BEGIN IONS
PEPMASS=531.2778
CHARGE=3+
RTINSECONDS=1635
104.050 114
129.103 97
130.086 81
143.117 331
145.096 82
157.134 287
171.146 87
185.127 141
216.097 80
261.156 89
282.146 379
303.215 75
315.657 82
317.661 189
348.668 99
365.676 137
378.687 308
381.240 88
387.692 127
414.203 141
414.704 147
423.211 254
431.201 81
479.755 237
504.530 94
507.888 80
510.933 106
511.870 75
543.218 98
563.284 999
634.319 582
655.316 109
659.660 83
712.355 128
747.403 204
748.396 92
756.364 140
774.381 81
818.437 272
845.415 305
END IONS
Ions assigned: 563.284 is y5 | 282.146 is y5(2+) | 634.319 is y6 | 317.661 is y6(2+) | 747.403 is y7 | 818.437 is y8 | 431.201 is b3 | 774.381 is b6 | 387.692 is b6(2+) | 845.415 is b7 | 423.211 is b7(2+) | 479.755 is b8(2+) | 129.103 is y1-18 | 130.086 is y1-17 | 543.218 is b4-17 | 655.316 is b5-18 | 756.364 is b6-18 | 378.687 is b6-18(2+) | 414.203 is b7-18(2+) | 157.134 is internal AL-28 | 185.127 is internal AL | 104.050 is imm(M) | 414.704 is b7-18(2+) isotope
Peptide matches:
1) [+43.0058]-MQKEITALAPSTMK, 30%
2) another sequence or form, 70%

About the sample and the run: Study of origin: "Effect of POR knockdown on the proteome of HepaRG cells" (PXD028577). The sample material stems from Homo sapiens. Conditions of this sample: strain: HepaRG; material: differentiated HepaRG cells. Digestion protease: trypsin. Analysis was carried out on 6550 iFunnel Q-TOF LC/MS.